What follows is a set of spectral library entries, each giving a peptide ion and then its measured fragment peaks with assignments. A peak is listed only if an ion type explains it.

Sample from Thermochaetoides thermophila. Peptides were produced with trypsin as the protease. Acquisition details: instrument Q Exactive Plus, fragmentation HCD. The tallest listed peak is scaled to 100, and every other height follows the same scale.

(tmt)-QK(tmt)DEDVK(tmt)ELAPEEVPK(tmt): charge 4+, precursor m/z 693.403
```text
	227.10 / 5% internal PE
	230.17 / 16% intact tag
	237.17 / 16% y2++
	356.14 / 8% internal PEE
	376.27 / 11% y1
	415.76 / 12% b3++
	455.21 / 5% internal PEEV
	464.27 / 5% y6++
	473.33 / 100% y2
	537.79 / 14% b5++
	553.99 / 11% b8+++
	572.40 / 9% y3
	591.68 / 21% b9+++
	615.36 / 50% b10+++
	647.71 / 3% b11+++
	688.90 / 7% parent-H2O++++
	689.15 / 8% parent-NH3++++
	690.73 / 18% b12+++
	701.44 / 11% y4
	733.74 / 45% b13+++
	766.76 / 18% b14+++
	830.48 / 15% y5
	849.02 / 8% y11++
	887.02 / 16% b9++
	922.54 / 37% b10++
	927.53 / 27% y6
	998.57 / 5% y7
	1035.59 / 5% b12++
	1074.59 / 3% b5
	1100.11 / 21% b13++
	1149.64 / 9% b14++
```
Probability correct: 0.99

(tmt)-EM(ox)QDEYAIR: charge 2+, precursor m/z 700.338
```text
	136.08 / 3% immonium Y
	175.12 / 7% y1
	230.17 / 6% intact tag
	271.18 / 1% y2-NH3
	331.22 / 3% a1
	359.21 / 3% b1
	522.30 / 4% y4
	651.34 / 9% y5
	668.34 / 100% parent-CH4SO++
	685.33 / 7% b4-CH4SO
	691.33 / 2% parent-H2O++
	749.33 / 3% b4
	814.38 / 4% b5-CH4SO
	878.37 / 4% b5
	894.43 / 2% y7
	1041.44 / 2% b6
	1048.48 / 5% b7-CH4SO
	1112.47 / 3% b7
	1161.55 / 2% b8-CH4SO
```
Probability correct: 0.99